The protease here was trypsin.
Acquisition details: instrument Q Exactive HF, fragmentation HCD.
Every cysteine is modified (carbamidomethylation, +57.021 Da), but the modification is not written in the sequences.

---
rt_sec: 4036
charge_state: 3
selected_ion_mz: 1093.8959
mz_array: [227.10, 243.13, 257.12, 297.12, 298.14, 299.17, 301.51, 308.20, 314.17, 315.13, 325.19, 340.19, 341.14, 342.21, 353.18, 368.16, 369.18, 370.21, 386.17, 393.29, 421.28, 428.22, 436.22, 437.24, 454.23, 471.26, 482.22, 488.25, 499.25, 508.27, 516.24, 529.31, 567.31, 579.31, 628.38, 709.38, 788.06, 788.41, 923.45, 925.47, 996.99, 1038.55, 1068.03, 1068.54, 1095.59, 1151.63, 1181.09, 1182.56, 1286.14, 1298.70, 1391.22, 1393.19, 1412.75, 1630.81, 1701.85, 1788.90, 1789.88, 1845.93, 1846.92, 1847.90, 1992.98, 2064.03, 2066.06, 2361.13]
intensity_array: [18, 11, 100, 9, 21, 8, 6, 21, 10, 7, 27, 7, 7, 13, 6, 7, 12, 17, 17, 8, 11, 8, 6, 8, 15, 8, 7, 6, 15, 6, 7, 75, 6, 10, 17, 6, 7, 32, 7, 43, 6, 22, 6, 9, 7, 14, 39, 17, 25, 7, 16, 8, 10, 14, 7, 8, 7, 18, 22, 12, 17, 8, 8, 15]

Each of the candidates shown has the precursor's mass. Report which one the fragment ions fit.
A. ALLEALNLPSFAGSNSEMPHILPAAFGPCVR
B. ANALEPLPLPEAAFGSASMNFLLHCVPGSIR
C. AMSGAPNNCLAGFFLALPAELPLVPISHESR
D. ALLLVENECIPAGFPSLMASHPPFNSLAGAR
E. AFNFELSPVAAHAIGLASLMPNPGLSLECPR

B. Count the b and y ions that match: 1 for A, 25 for B, 0 for C, 0 for D and 0 for E.

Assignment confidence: 99%
Interpreted peaks:
internal-EP: 227.10
internal-LE: 243.13
b3: 257.12
internal-PEA: 298.14
internal-PLP: 308.20
internal-ALE: 314.17
internal-LEP: 340.19
a4: 342.21
b4-NH3: 353.18
b4: 370.21
internal-PLPL: 421.28
internal-NALE: 428.22
internal-EPLP: 437.24
y8-H2O^2: 454.23
a5: 471.26
b5-NH3: 482.22
b5: 499.25
internal-PLPEA: 508.27
internal-PEAAF: 516.24
y5: 529.31
y10-H2O^2: 567.31
y6: 628.38
b7: 709.38
y7: 788.41
y17^2: 923.45
y8: 925.47
y18^2: 996.99
y9: 1038.55
y20^2: 1068.03
y20^2 iso1: 1068.54
y10: 1151.63
y22^2: 1181.09
y24^2: 1286.14
y11: 1298.70
y26^2: 1391.22
y12: 1412.75
y14: 1630.81
y15: 1701.85
y16: 1788.90
y17: 1845.93
y17 iso1: 1846.92
y18: 1992.98
y19: 2064.03
y22: 2361.13